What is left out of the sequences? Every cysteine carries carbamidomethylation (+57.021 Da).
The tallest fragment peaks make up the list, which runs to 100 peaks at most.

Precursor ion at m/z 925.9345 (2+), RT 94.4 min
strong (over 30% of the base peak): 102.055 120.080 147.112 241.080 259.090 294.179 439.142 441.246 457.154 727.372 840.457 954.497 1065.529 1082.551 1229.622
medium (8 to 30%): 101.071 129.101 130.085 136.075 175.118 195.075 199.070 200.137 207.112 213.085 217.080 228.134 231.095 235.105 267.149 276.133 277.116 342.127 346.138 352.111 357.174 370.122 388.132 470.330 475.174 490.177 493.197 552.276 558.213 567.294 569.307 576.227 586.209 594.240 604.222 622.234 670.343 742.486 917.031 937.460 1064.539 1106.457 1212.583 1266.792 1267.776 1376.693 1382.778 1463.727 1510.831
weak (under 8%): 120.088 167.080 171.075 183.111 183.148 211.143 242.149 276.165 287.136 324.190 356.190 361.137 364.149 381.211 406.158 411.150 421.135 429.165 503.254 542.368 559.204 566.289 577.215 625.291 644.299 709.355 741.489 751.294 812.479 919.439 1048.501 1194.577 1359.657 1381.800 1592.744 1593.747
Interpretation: EEESFFQNLGTQFFK 0.99
Mods: none | Theoretical neutral mass: 1849.8523 Da | Intensity explained: 69% | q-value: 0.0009 | Protein: NAD(P)-binding domain-containing protein (AXG93_960s1210, A0A176VIE5) | Residues: 72-86 | Species: Marchantia polymorpha | Peptide ends: one end was not made by the enzyme | Stretches of unproven order: none
Fragment annotation:
101.071: immonium Q
102.055: a1
120.080: immonium F
129.101: y1-H2O
130.085: y1-NH3
147.112: y1
199.070: ES-H2O internal
200.137: NL-CO internal
207.112: SF-CO internal
217.080: ES internal
228.134: NL internal
231.095: a2
235.105: SF internal
241.080: b2-H2O
259.090: b2
276.133: FQ internal
294.179: y2
346.138: ESF-H2O internal
356.190: QNL internal
364.149: ESF internal
370.122: b3-H2O
388.132: b3
441.246: y3
457.154: b4-H2O
503.254: FQNL internal
552.276: y4-NH3
569.307: y4
594.240: a5
604.222: b5-H2O
622.234: b5
670.343: y5
709.355: y6-H2O
727.372: y6
751.294: b6-H2O
840.457: y7
937.460: y8-NH3
954.497: y8
1064.539: y9-H2O
1065.529: y9-NH3
1082.551: y9
1212.583: y10-NH3
1229.622: y10
1359.657: y11-NH3
1376.693: y11
1463.727: y12

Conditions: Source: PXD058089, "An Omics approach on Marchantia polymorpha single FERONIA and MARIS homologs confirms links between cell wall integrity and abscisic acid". The sample was obtained from Marchantia polymorpha. The sample: run type: fraction series; material: thallus with rhizoids; pooled conditions: Tak-1, Tak-2, Mpfer-1, Mpmri-1; extract: strong cation exchange fractionation; fraction: SCX fraction 7. Digested with trypsin. Tandem mass spectra were obtained on Q Exactive Plus by means of HCD fragmentation.